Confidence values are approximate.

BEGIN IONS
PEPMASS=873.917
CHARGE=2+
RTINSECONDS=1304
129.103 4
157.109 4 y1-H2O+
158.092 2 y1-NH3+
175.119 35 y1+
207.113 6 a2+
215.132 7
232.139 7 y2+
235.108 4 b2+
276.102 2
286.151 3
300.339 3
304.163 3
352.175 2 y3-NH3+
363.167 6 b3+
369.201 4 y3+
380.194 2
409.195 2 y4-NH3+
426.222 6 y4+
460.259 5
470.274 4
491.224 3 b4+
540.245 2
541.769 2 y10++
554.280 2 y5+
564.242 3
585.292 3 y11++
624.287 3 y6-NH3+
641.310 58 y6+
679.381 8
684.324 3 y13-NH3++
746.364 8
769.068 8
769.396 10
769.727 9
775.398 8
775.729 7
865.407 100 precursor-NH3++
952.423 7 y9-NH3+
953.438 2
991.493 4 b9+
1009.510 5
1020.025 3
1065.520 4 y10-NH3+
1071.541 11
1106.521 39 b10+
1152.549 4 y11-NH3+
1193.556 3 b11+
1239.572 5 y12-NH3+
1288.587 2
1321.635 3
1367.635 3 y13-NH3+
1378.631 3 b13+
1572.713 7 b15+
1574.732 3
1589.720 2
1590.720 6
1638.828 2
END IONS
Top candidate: SFQQSSLGRDSQGHGR 0.99
Elemental formula: C70H111N27O26
Calculated mass: 1745.8194 Da
Cleavages seen: 12 of 15
Observed mass: 1745.819 Da
Stretches of unproven order: S1-F2, L7-R9

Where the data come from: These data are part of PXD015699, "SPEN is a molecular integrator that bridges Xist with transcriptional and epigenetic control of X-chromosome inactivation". Species: Mus musculus. Recorded for this sample: material: nuclear extract; extract: GFP-trap immunoprecipitate. Enzyme used for proteolysis: trypsin. Instrument used: Q Exactive HF-X. Fragmentation used: HCD.